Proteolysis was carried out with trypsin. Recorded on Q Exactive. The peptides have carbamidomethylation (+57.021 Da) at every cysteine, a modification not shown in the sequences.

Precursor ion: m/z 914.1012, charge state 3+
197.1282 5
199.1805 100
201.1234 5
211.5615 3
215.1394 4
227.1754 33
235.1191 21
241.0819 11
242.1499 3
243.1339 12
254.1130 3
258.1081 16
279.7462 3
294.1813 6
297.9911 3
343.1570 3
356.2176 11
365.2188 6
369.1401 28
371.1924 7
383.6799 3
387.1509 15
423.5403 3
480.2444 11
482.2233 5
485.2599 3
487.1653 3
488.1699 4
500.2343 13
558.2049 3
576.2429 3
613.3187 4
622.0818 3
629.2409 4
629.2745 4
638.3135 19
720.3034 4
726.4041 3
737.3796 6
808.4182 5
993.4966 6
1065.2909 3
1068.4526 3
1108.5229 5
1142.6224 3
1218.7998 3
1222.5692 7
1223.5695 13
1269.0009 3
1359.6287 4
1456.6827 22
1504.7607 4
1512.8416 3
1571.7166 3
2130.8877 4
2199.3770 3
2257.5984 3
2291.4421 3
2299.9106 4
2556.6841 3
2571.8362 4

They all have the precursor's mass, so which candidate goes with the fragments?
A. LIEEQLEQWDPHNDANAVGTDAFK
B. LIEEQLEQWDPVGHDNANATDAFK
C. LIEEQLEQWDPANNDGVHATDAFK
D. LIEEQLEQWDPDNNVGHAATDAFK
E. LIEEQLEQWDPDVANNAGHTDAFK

Option: A; peptide: LIEEQLEQWDPHNDANAVGTDAFK. Matched b and y ions stand at 17 for A, 11 for B, 11 for C, 11 for D and 11 for E.

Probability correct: 99%
Annotation:
- y2, 294.1813
- y3, 365.2188
- y4, 480.2444
- y6, 638.3135
- y7, 737.3796
- y8, 808.4182
- y10, 993.4966
- y11, 1108.5229
- y12, 1222.5692
- y13, 1359.6287
- y14, 1456.6827
- y15, 1571.7166
- b2, 227.1754
- b3, 356.2176
- b4, 485.2599
- b5, 613.3187
- b6, 726.4041
- a2, 199.1805
- internal-IE-CO, 215.1394
- internal-PH, 235.1191
- internal-QL, 242.1499
- internal-IE, 243.1339
- internal-EQ, 258.1081
- internal-EEQ-H2O, 369.1401
- internal-EQL, 371.1924
- internal-EEQ, 387.1509
- internal-IEEQ, 500.2343